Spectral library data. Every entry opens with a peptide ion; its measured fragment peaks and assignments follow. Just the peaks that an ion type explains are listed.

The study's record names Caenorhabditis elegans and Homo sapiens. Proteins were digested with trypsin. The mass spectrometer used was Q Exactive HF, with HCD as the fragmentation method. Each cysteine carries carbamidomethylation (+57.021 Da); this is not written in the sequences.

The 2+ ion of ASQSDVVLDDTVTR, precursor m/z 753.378
131.082 | 12.62 (a2)
141.065 | 11.24 (b2-H2O)
158.093 | 11.66 (y1-NH3)
159.077 | 15.39 (b2)
175.119 | 39.97 (y1)
183.113 | 8.65 (internal TV-H2O)
187.108 | 18.08 (internal DV-CO)
198.088 | 12.34 (internal SQ-H2O)
201.123 | 9.90 (internal TV)
215.102 | 15.14 (internal DV)
216.098 | 29.49 (internal SQ)
259.140 | 7.73 (a3)
269.125 | 16.53 (b3-H2O)
276.168 | 12.55 (y2)
287.137 | 12.01 (b3)
302.133 | 13.66 (internal SDV)
313.114 | 10.30 (internal QSD-H2O)
331.126 | 12.13 (internal QSD)
356.155 | 8.14 (b4-H2O)
418.157 | 7.78 (internal SQSD)
476.284 | 33.94 (y4)
489.194 | 11.65 (b5)
570.250 | 7.84 (b6-H2O)
591.310 | 38.96 (y5)
665.334 | 9.73 (y12-H2O^2)
706.337 | 45.97 (y6)
819.422 | 79.44 (y7)
918.491 | 100.00 (y8)
1017.560 | 41.82 (y9)
1132.585 | 31.57 (y10)
1219.619 | 52.73 (y11)
Assignment confidence: 99%

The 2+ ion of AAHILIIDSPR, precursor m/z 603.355
86.097 | 80.27 (imm L/I)
110.072 | 72.66 (imm H)
112.087 | 5.45 (imm R-NH3)
115.087 | 7.10 (a2)
175.120 | 27.91 (y1)
199.181 | 11.19 (internal IL-CO)
201.124 | 13.88 (internal ID-CO)
209.105 | 8.62 (internal AH)
223.156 | 29.32 (internal HI-CO)
227.176 | 6.81 (internal IL)
229.118 | 9.17 (internal ID)
251.151 | 20.79 (internal HI)
255.145 | 11.45 (y2-NH3)
262.130 | 16.47 (b3-H2O)
272.171 | 7.38 (y2)
280.141 | 100.00 (b3)
322.188 | 4.83 (internal AHI)
359.204 | 38.72 (y3)
365.231 | 8.12 (a4)
393.225 | 26.42 (b4)
474.233 | 5.07 (y4)
506.307 | 7.73 (b5)
532.316 | 13.22 (y9^2)
587.316 | 15.81 (y5)
700.402 | 29.00 (y6)
813.484 | 64.79 (y7)
926.570 | 40.06 (y8)
Assignment confidence: 99%

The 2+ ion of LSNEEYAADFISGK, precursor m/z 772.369
120.081 | 23.36 (imm F)
129.102 | 26.99 (y1-H2O)
130.087 | 16.20 (y1-NH3)
136.076 | 29.62 (imm Y)
147.113 | 28.42 (y1)
173.129 | 25.43 (a2)
187.108 | 100.00 (y2-NH3)
201.123 | 24.23 (b2)
204.134 | 25.54 (y2)
258.109 | 11.97 (internal AAD)
291.166 | 83.84 (y3)
297.156 | 25.79 (b3-H2O)
315.167 | 14.33 (b3)
331.124 | 17.29 (internal SNE)
334.140 | 9.90 (internal ADF)
404.250 | 32.23 (y4)
405.176 | 9.16 (internal AADF)
426.197 | 39.31 (b4-H2O)
444.211 | 11.34 (b4)
551.320 | 31.61 (y5)
666.349 | 25.85 (y6)
737.385 | 35.48 (y7)
808.422 | 47.83 (y8)
971.486 | 52.98 (y9)
1100.529 | 28.36 (y10)
1229.578 | 9.55 (y11)
Assignment confidence: 99%

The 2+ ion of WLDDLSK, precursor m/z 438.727
84.081 | 19.64 (imm K-NH3)
86.097 | 100.00 (imm L/I)
129.102 | 26.63 (y1-H2O)
130.086 | 15.30 (y1-NH3)
147.113 | 27.66 (y1)
159.092 | 50.18 (imm W)
216.135 | 7.25 (y2-H2O)
234.145 | 47.78 (y2)
272.176 | 28.92 (a2)
462.255 | 9.68 (y4)
577.283 | 15.93 (y5)
690.365 | 7.27 (y6)
Assignment confidence: 98%

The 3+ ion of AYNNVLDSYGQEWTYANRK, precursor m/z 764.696
159.091 | 12.42 (imm W)
185.165 | 22.69 (internal VL-CO)
186.124 | 18.08 (internal NV-CO)
201.099 | 13.68 (internal NN-CO)
201.123 | 14.73 (internal LD-CO)
207.113 | 100.00 (a2)
213.160 | 15.34 (internal VL)
214.119 | 16.82 (internal NV)
223.107 | 15.19 (internal SY-CO)
229.093 | 58.06 (internal NN)
229.119 | 18.54 (internal LD)
235.108 | 40.87 (b2)
251.104 | 12.55 (internal SY)
278.113 | 24.95 (internal YN)
298.139 | 12.01 (internal LDS-H2O)
316.152 | 15.59 (internal LDS)
328.160 | 36.04 (internal NNV)
349.150 | 14.90 (b3)
417.257 | 18.68 (y3)
446.170 | 19.78 (b4-NH3)
463.194 | 13.28 (b4)
488.297 | 27.44 (y4)
545.233 | 12.11 (b5-NH3)
562.265 | 25.56 (b5)
626.808 | 17.18 (y10^2)
651.363 | 37.57 (y5)
708.335 | 19.01 (y11^2)
743.343 | 14.98 (y12-NH3^2)
751.857 | 32.86 (y12^2)
752.405 | 47.53 (y6)
809.366 | 18.73 (y13^2)
865.914 | 44.04 (y14^2)
938.484 | 44.34 (y7)
1067.517 | 33.13 (y8)
1195.569 | 14.71 (y9)
1235.584 | 11.80 (y10-NH3)
1252.604 | 47.68 (y10)
1415.677 | 12.40 (y11)
1502.714 | 11.92 (y12)
1617.714 | 17.77 (y13)
Assignment confidence: 99%